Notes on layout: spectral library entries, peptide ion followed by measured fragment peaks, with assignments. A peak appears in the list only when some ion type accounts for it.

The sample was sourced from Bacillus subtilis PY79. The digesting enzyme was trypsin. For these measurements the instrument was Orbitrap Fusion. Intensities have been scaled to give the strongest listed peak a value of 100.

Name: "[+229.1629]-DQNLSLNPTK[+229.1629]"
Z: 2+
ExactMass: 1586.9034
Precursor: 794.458
x: [230.171,574.378,787.416,1014.543,587.300,376.277,345.198,700.384,688.421,672.390,900.500,769.405,473.257,888.536,559.305,785.947,801.506,882.490,872.505,759.422,445.261,986.548,477.324,671.394,1001.622,997.516,556.368,1194.633,996.533,785.454,1115.666,883.482]
I: [100,99,69,69,66,59,48,42,36,32,31,24,24,22,18,16,15,14,14,13,13,12,11,9,9,8,6,5,5,4,4,4]
annotation: ["intact tag","y3","b5","b7","b3","y1","b1","b4","y4","a4","b6","b5-18","b2","y6","a3","p-17^2","y5","b6-18","a6","a5","a2","a7","y2","y4-17","y7","b7-17","y3-18","b9-18","b7-18","p-18^2","y8","b6-17"]
Match confidence: 99%

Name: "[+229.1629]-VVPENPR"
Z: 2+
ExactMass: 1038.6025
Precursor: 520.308
x: [1039.612,428.308,230.171,329.240,255.146,612.312,654.404,711.380,768.447,301.245,341.147,272.173,386.216,369.189,595.285,175.119,626.409,740.452,400.313,158.093,694.354,440.215,112.087,751.421]
I: [100,39,33,26,19,19,18,17,13,12,11,11,11,10,9,8,6,5,5,3,2,2,2,1]
annotation: ["p","b2","intact tag","b1","y2-17","y5","b4","y6","b5","a1","int PEN","y2","y3","y3-17","y5-17","y1","a4","a5","a2","y1-17","y6-17","int VPEN","imm R-17","b5-17"]
Match confidence: 99%

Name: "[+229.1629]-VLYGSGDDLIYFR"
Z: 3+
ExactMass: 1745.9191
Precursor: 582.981
x: [1036.517,442.324,598.337,485.252,136.076,230.171,605.388,662.410,329.240,711.420,175.119,826.448,1018.507,305.162,322.188,301.245,120.081,921.491,998.497,749.440,468.226,941.477,577.394,1149.603,721.447,806.465,414.329,288.084,145.061,903.481]
I: [100,99,96,93,61,60,59,57,53,53,33,29,20,20,19,19,19,19,17,15,15,13,12,11,10,10,8,7,7,7]
annotation: ["b8","b2","y4","y3","imm Y","intact tag","b3","b4","b1","y5","y1","y6","b8-18","y2-17","y2","a1","imm F","b7","y8","b5","y3-17","y7","a3","b9","a5","b6","a2","int GDD","int GS","b7-18"]
Match confidence: 99%

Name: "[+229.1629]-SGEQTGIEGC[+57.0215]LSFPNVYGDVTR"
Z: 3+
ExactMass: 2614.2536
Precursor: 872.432
x: [230.171,1020.514,789.397,902.482,175.119,120.081,771.390,710.350,1254.617,631.328,136.076,1031.523,1167.580,375.236,1088.548,732.377,874.488,503.268,923.463,311.173,1220.589,101.071,547.286,133.044,1248.581,809.420]
I: [100,85,76,33,32,29,26,22,22,21,21,20,19,18,17,17,16,14,13,12,11,11,10,10,9,8]
annotation: ["intact tag","y9","b6","b7","y1","imm F","b6-18","y6","y11","b4","imm Y","b8","y10","y3","b9","b5","a7","b3","y8","int PNV","a10","imm Q","y5","imm C(cam)","b10","y7"]
Match confidence: 90%

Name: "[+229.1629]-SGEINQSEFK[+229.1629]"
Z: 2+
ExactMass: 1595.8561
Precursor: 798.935
x: [230.171,503.268,376.277,523.345,730.395,475.273,739.420,858.453,1074.528,981.521,616.352,945.485,830.458,588.357,1046.532,317.203,867.480,652.388,374.225,1094.603,1280.661,289.208,1221.598,917.488,789.934,850.454,702.399,927.472,964.494]
I: [100,63,40,28,27,25,22,19,19,18,18,16,13,12,11,11,11,9,9,9,8,7,7,6,6,6,6,4,4]
annotation: ["intact tag","b3","y1","y2","b5","a3","y4","b6","b8","y6","b4","b7","a6","a4","a8","b1","y5","y3","b2","y7","y9","a1","b9","a7","p-18^2","y5-17","a5","b7-18","y6-17"]
Match confidence: 99%